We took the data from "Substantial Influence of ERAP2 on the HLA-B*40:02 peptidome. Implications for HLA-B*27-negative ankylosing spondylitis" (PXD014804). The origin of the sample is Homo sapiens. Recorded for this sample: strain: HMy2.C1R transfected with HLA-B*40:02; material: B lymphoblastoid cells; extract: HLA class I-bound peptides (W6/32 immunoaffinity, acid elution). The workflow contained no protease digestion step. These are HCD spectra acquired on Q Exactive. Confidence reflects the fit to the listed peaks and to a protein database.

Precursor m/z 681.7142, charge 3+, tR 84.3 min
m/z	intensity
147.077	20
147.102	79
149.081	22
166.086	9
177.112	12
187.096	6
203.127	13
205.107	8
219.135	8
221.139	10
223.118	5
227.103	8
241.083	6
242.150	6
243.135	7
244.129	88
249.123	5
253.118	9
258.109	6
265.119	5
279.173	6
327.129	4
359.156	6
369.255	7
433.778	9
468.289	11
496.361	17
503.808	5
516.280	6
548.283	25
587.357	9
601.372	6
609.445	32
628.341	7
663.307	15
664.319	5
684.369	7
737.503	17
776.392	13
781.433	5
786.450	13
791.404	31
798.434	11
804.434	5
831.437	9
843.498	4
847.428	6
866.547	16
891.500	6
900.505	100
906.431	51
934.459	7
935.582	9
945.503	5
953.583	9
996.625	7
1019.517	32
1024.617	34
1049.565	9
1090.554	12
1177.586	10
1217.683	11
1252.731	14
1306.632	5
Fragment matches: y1 (147.077), y2 (244.129), y3 (359.156), y5 (628.341), y6 (791.404), y7 (906.431), y8 (1019.517), y9 (1090.554), y10 (1177.586), y11 (1306.632), b4 (496.361), b5 (609.445), b6 (737.503), b6^2 (369.255), b7 (866.547), b7^2 (433.778), b8 (953.583), b9 (1024.617), b11 (1252.731), b13^2 (786.450), b15^2 (900.505), y2-NH3 (227.103), b8-H2O^2 (468.289), b9-H2O^2 (503.808), b15-H2O^2 (891.500), a9 (996.625), internal-IQ (242.150), internal-QE (258.109), internal-LDYR (548.283)
First choice: IRIIIQESALDYRLDPQ [secure]
PTMs: none | Chemical formula: C91H151N25O28 | Calculated monoisotopic mass: 2042.1160 Da | Intensity explained: 63% | Cleavages seen: 13 of 16 | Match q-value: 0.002 | Organism: Homo sapiens | Residues whose order the peaks leave open: I1-I4